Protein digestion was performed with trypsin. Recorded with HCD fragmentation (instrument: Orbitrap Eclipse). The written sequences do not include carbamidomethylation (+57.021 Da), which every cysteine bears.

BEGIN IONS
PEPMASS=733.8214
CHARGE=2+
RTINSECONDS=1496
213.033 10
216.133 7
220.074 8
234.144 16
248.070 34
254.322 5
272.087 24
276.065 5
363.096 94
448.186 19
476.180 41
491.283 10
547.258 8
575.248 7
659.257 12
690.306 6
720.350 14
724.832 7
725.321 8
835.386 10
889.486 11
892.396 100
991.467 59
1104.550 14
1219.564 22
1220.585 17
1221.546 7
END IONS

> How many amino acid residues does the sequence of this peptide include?
Number of residues: 13.

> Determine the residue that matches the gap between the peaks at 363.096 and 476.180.
Delta = 113.084; match: leucine or isoleucine (L/I) (residue mass 113.084).

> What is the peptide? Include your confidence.
SCDLVGDNDKESK
Match confidence: 0.99

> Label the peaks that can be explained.
y2 234.14, y4 491.28, y6 720.35, y8 892.40, y9 991.47, y10 1104.55, y12++ 690.31, b2 248.07, b3 363.10, b4 476.18, b5 575.25, y2-H2O 216.13, a2 220.07, a4 448.19, int. CD 276.07